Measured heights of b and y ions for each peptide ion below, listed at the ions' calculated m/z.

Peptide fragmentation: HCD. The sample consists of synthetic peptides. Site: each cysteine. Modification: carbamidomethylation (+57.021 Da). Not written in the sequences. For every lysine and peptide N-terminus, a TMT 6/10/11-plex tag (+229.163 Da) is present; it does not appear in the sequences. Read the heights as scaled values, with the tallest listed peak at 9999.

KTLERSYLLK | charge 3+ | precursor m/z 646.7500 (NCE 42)
294.2177/300 = b(1)^2
344.7415/600 = b(2)^2
376.2757/9999 = y(1)
401.2836/900 = b(3)^2
465.8049/1100 = b(4)^2
489.3598/3798 = y(2)
504.8238/1999 = y(6)^2
543.8554/1500 = b(5)^2
587.4281/1000 = b(1)
602.4438/1999 = y(3)
625.8871/400 = y(8)^2
668.9031/1000 = b(7)^2
676.4109/400 = y(9)^2
688.4758/600 = b(2)
725.4451/1100 = b(8)^2
765.5072/1500 = y(4)
781.9872/700 = b(9)^2
801.5599/400 = b(3)
852.5392/1999 = y(5)
930.6024/1000 = b(4)

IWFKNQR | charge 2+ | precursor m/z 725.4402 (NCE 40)
175.1190/5600 = y(1)
303.1775/1200 = y(2)
343.2543/9999 = b(1)
417.2205/1200 = y(3)
461.2770/200 = y(5)^2
517.3336/500 = b(4)^2
529.3336/3999 = b(2)
554.3167/1400 = y(6)^2
574.3550/1000 = b(5)^2
638.3843/1500 = b(6)^2
676.4020/2300 = b(3)
774.4783/1200 = y(4)
921.5468/2800 = y(5)
1033.6599/700 = b(4)
1107.6261/8398 = y(6)
1147.7029/800 = b(5)

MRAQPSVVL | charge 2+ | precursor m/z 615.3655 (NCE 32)
132.1019/500 = y(1)
231.1703/2300 = y(2)
330.2387/100 = y(3)
358.7074/900 = b(4)^2
407.2338/400 = b(5)^2
450.7498/3701 = b(6)^2
500.2840/8900 = b(7)^2
514.3235/600 = y(5)
517.3118/200 = b(2)
549.8182/9999 = b(8)^2
588.3489/1300 = b(3)
716.4075/700 = b(4)
869.5203/100 = y(8)
900.4923/600 = b(6)
999.5607/1700 = b(7)
1098.6292/200 = b(8)

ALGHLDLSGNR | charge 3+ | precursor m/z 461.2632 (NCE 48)
175.1190/1700 = y(1)
289.1619/200 = y(2)
301.2073/6098 = b(1)
304.6895/600 = b(4)^2
346.1833/500 = y(3)
414.2914/5097 = b(2)
418.7450/400 = b(6)^2
433.2154/1100 = y(4)
471.3128/9999 = b(3)
546.2994/1800 = y(5)
608.3718/500 = b(4)
661.3264/800 = y(6)
774.4105/200 = y(7)

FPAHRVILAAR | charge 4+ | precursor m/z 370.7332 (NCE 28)
159.1002/200 = y(3)^2
175.1190/1899 = y(1)
215.6423/300 = y(4)^2
246.1561/2099 = y(2)
280.1677/2500 = b(5)^3
312.5348/1999 = y(8)^3
313.1905/2800 = b(6)^3
317.1932/8300 = y(3)
336.2138/100 = y(9)^3
341.6974/200 = b(4)^2
350.8852/2300 = b(7)^3
368.5647/500 = y(10)^3
377.2386/9501 = b(1)
388.5799/600 = b(8)^3
399.7690/1899 = y(7)^2
412.2589/100 = b(9)^3
419.7479/4299 = b(5)^2
430.2773/3501 = y(4)
468.2985/9999 = y(8)^2
469.2821/4899 = b(6)^2
474.2914/200 = b(2)
503.8171/2900 = y(9)^2
525.8242/5297 = b(7)^2
543.3613/300 = y(5)
545.3285/1000 = b(3)
552.3434/500 = y(10)^2
582.3661/800 = b(8)^2
617.8847/100 = b(9)^2
642.4297/300 = y(6)

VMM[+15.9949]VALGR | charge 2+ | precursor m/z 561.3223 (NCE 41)
175.1190/9999 = y(1)
232.1404/900 = y(2)
329.2386/4199 = b(1)
345.2245/600 = y(3)
416.2616/900 = y(4)
460.2791/2700 = b(2)
515.3300/1600 = y(5)
607.3145/1500 = b(3)
706.3829/1100 = b(4)
777.4200/900 = b(5)
947.5256/800 = b(7)

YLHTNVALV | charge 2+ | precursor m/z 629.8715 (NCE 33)
231.1703/600 = y(2)
372.7157/1200 = b(4)^2
393.2336/200 = b(1)
429.7372/9599 = b(5)^2
479.2714/9999 = b(6)^2
514.7900/9701 = b(7)^2
571.3320/800 = b(8)^2
643.3765/1000 = b(3)
744.4242/400 = b(4)
858.4671/300 = b(5)
957.5355/200 = b(6)
1028.5726/300 = b(7)

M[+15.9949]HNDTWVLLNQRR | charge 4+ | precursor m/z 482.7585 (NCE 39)
175.1190/7597 = y(1)
257.6359/1100 = b(2)^2
287.1644/400 = y(4)^2
314.6573/1300 = b(3)^2
331.2201/300 = y(2)
343.7065/1300 = y(5)^2
372.1708/2400 = b(4)^2
377.2056/1700 = b(1)
400.2485/5200 = y(6)^2
422.6947/800 = b(5)^2
449.7827/9999 = y(7)^2
459.2786/200 = y(3)
514.2645/1200 = b(2)
517.9428/300 = y(12)^3
542.8223/6601 = y(8)^2
573.3216/600 = y(4)
593.3462/4299 = y(9)^2
650.8597/1899 = y(10)^2
686.4056/700 = y(5)
707.8811/1300 = y(11)^2
799.4897/500 = y(6)
898.5581/300 = y(7)

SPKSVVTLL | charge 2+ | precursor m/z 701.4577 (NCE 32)
245.1860/400 = y(2)
317.2022/1600 = b(1)
346.2336/100 = y(3)
429.7761/500 = b(4)^2
479.3103/2900 = b(5)^2
528.8445/6298 = b(6)^2
579.3683/9999 = b(7)^2
635.9104/7900 = b(8)^2
957.6133/200 = b(5)
1056.6818/300 = b(6)
1085.7131/700 = y(8)
1157.7294/100 = b(7)

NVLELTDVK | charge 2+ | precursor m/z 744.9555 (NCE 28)
344.2131/2353 = b(1)
376.2757/2942 = y(1)
443.2816/3530 = b(2)
475.3441/9999 = y(2)
556.3656/2942 = b(3)
590.3711/1765 = y(3)
685.4082/3530 = b(4)
691.4188/2353 = y(4)
798.4922/1765 = b(5)
804.5028/2353 = y(5)
933.5454/1765 = y(6)
1014.5669/6469 = b(7)
1046.6295/2942 = y(7)
1113.6353/1177 = b(8)
1145.6979/1177 = y(8)

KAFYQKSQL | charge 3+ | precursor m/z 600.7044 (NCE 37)
132.1019/532 = y(1)
260.1605/426 = y(2)
294.2177/4893 = b(1)^2
329.7362/6488 = b(2)^2
347.1925/426 = y(3)
403.2704/9999 = b(3)^2
484.8021/5106 = b(4)^2
498.2898/106 = y(6)^2
548.8314/5319 = b(5)^2
587.4281/1809 = b(1)
658.4652/958 = b(2)
704.4504/3192 = y(4)
727.4603/1276 = b(6)^2
770.9764/851 = b(7)^2
805.5336/1170 = b(3)
832.5090/2447 = y(5)
835.0057/319 = b(8)^2
968.5970/745 = b(4)
995.5723/2340 = y(6)
1096.6555/851 = b(5)
1142.6407/1064 = y(7)
1213.6779/1170 = y(8)

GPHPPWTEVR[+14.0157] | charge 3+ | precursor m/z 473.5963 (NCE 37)
189.1346/2600 = y(1)
261.1553/1700 = b(3)^2
287.1917/4499 = b(1)
288.2030/1500 = y(2)
309.6817/300 = b(4)^2
352.6899/100 = y(5)^2
384.2444/2700 = b(2)
401.2163/3501 = y(6)^2
417.2456/700 = y(3)
449.7427/3899 = y(7)^2
518.2933/3701 = y(4)
521.3033/9999 = b(3)
566.2928/100 = b(8)^2
704.3726/3501 = y(5)
801.4254/6401 = y(6)
898.4781/900 = y(7)